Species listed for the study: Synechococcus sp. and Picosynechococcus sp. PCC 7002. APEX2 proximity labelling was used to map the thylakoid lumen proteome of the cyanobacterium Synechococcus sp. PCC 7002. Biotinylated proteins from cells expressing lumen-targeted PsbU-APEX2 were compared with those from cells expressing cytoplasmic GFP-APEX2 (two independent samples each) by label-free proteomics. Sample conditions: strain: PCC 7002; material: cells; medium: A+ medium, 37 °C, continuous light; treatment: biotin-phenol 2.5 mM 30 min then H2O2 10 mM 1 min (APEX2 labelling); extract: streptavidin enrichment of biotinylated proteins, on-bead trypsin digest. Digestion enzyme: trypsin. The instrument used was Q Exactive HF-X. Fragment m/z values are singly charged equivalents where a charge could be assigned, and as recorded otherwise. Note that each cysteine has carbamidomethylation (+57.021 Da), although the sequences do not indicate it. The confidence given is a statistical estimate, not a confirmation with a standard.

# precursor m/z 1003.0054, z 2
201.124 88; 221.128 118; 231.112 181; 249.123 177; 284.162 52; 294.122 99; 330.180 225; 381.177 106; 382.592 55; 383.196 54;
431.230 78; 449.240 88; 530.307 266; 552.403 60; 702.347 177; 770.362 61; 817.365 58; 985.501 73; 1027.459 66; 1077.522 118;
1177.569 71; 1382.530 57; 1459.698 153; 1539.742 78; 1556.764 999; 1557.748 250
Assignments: 530.307 y4; 702.347 y6; 817.365 y7; 1077.522 y9; 1459.698 y13; 1556.764 y14; 249.123 b2; 449.240 b4; 1539.742 y14-NH3; 770.362 y14-NH3(2+); 231.112 b2-H2O; 330.180 b3-H2O; 431.230 b4-H2O; 221.128 a2; 201.124 int. TV; 381.177 int. PPAD
Peptide call: FTVTPPADVFIDGDQRLN (confidence 90%)
Precursor mass error: +0.5 ppm
Source protein: Photosystem II extrinsic protein U (psbU, P74765)
Precursor neutral mass: 2003.996 Da